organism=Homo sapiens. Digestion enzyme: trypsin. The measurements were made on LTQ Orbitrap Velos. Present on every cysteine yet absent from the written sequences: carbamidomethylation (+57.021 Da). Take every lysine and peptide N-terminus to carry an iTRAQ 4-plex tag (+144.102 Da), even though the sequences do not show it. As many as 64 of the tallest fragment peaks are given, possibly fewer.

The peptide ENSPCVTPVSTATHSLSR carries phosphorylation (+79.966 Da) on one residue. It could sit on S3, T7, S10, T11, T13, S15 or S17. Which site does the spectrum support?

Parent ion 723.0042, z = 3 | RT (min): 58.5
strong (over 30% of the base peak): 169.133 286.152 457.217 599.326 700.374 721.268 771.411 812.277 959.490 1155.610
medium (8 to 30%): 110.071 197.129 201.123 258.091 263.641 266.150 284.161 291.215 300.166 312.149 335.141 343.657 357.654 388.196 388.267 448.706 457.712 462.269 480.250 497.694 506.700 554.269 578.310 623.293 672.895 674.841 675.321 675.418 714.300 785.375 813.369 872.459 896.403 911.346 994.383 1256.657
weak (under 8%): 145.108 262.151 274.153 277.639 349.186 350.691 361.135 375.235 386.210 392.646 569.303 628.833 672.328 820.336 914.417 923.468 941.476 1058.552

The modified residue is S3: ENS(+79.97)PCVTPVSTATHSLSR. S3, not T7, is consistent with b_5 at 812.277, b_6 at 911.346 and y_12 at 1256.657. Fits S3, not S10: b_5 at 812.277, y_9 at 959.490 and y_11 at 1155.610. Agreement with b_5 at 812.277, y_9 at 959.490 and y_11 at 1155.610 is found for S3 but not for T11.

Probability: 99%
Fragment annotation:
| m/z | ion |
|---|---|
| 110.071 | imm H |
| 145.108 | tag ion |
| 169.133 | internal PV-CO |
| 197.129 | internal PV |
| 201.123 | internal VT |
| 258.091 | internal PC |
| 262.151 | y_2 |
| 266.150 | internal PVS-H2O |
| 274.153 | b_1 |
| 284.161 | internal PVS |
| 300.166 | y_5^2 |
| 350.691 | y_6^2 |
| 375.235 | y_3 |
| 386.210 | y_7^2 |
| 388.196 | b_2 |
| 457.217 | b_3-H3PO4 |
| 462.269 | y_4 |
| 480.250 | y_9^2 |
| 554.269 | b_4-H3PO4 |
| 569.303 | y_11-H2O^2 |
| 578.310 | y_11^2 |
| 599.326 | y_5 |
| 628.833 | y_12^2 |
| 700.374 | y_6 |
| 714.300 | b_5-H3PO4 |
| 771.411 | y_7 |
| 812.277 | b_5 |
| 813.369 | b_6-H3PO4 |
| 872.459 | y_8 |
| 911.346 | b_6 |
| 914.417 | b_7-H3PO4 |
| 941.476 | y_9-H2O |
| 959.490 | y_9 |
| 994.383 | b_7-H2O |
| 1058.552 | y_10 |
| 1155.610 | y_11 |
| 1256.657 | y_12 |